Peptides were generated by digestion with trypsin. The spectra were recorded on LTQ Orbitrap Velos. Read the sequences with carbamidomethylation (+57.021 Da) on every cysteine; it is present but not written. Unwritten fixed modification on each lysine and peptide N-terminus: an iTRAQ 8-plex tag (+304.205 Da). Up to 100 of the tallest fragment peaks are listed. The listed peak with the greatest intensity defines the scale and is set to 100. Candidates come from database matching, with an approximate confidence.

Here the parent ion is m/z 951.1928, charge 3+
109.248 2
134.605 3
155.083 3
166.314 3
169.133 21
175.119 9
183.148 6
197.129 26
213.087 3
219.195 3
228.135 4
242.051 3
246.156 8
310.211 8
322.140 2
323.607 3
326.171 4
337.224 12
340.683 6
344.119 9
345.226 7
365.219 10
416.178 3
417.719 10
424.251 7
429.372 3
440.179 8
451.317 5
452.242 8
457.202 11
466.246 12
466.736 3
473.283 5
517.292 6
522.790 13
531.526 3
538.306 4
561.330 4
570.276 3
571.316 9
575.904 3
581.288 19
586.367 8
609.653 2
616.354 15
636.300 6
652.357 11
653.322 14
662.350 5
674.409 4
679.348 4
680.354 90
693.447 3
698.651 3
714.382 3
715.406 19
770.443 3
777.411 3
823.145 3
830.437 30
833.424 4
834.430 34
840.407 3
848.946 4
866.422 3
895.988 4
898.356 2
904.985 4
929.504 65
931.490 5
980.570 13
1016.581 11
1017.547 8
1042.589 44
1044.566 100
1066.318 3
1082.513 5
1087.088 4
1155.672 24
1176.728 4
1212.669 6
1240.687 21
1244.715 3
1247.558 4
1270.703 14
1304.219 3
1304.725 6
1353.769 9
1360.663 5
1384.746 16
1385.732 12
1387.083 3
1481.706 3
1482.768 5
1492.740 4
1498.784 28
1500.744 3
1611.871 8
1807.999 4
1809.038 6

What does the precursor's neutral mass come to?
Computed: 2850.557 Da. Method: (m/z − 1.00728) × 3.

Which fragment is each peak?
175.119 y1, 246.156 y2, 345.226 y3, 473.283 y4, 586.367 y5, 715.406 y6, 830.437 y7, 929.504 y8, 1042.589 y9, 1155.672 y10, 1270.703 y11, 1384.746 y12, 1498.784 y13, 1611.871 y14, 1807.999 y16, 452.242 b1, 581.288 b2, 680.354 b3, 777.411 b4, 834.430 b5, 931.490 b6, 1044.566 b7, 1240.687 b9, 1353.769 b10, 895.988 y16-NH3^2, 517.292 b2-CH4SO, 662.350 b3-H2O, 980.570 b7-CH4SO, 424.251 a1, 652.357 a3, 1016.581 a7, 155.083 int(PG), 169.133 int(VP-CO), 197.129 int(VP), 228.135 int(IN), 310.211 int(LPV), 326.171 int(EVP), 344.119 int(NND), 365.219 int(PGPL), 457.202 int(INND), 653.322 int(PVINND)

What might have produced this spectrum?
M[+15.9949]EVPGPLPVINNDLIVDELQVAR (99%)

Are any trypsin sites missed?
No missed sites.